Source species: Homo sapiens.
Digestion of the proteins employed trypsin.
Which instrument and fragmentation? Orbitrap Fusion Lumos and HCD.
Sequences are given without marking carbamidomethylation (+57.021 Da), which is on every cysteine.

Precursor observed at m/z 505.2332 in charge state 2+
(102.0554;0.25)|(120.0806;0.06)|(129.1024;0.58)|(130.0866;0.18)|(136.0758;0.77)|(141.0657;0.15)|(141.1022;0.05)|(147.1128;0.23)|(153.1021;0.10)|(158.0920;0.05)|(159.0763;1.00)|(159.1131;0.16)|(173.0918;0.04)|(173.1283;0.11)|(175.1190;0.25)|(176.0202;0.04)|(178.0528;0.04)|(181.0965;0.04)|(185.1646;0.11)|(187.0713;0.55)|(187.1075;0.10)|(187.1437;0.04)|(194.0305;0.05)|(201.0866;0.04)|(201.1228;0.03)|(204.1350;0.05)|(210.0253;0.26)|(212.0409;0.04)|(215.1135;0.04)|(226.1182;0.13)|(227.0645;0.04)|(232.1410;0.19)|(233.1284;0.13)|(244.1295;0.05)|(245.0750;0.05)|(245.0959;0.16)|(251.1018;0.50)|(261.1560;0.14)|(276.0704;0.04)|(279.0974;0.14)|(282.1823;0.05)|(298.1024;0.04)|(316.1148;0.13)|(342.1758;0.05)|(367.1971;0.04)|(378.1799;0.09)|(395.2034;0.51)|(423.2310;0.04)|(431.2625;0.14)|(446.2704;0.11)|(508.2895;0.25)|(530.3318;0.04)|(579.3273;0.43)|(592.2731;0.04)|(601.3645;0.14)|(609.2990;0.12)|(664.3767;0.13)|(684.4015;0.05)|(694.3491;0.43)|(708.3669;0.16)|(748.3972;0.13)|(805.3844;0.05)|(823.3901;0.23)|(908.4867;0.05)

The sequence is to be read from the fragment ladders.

Given a precursor m/z of 505.2332 and a charge of 2+, the neutral mass equals 1008.452 Da.

y ladder, starting at 19.018 for water plus a proton, read from the C-terminus:
y1 175.1190: +156.1012 = R
y2 232.1410: +57.0220 = G
y3 395.2034: +163.0624 = Y
y4 508.2895: +113.0861 = L/I
y5 579.3273: +71.0378 = A
y6 694.3491: +115.0218 = D
y7 823.3901: +129.0410 = E
Subtract the last y ion from the whole peptide (MH+): 186.07 = a gap, perhaps W, or A + D, or E + G

Stepping through the b ions from the N-terminus, beginning from a proton (1.007):
b(n) 187.0713: +186.0640 = a gap, perhaps W, or A + D, or E + G
b(n) 316.1148: +129.0435 = E

From these steps alone: <186.0640>EDALYGR. Leu and Ile weigh the same, so both are written L.

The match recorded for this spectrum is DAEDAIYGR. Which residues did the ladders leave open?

186.0640 = DA (calculated 186.064)
Calculated mass 1008.451 Da; observed 1008.452 Da.

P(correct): 0.99
Interpreted peaks: 102.0554 [imm E], 136.0758 [imm Y], 158.0920 [y1-NH3], 159.0763 [a2], 173.0918 [int. AE-CO], 175.1190 [y1], 187.0713 [b2], 201.0866 [int. AE], 215.1135 [y2-NH3], 227.0645 [int. ED-H2O], 232.1410 [y2], 245.0750 [int. ED], 298.1024 [b3-H2O], 316.1148 [b3], 378.1799 [y3-NH3], 395.2034 [y3], 508.2895 [y4], 579.3273 [y5], 694.3491 [y6], 805.3844 [y7-H2O], 823.3901 [y7]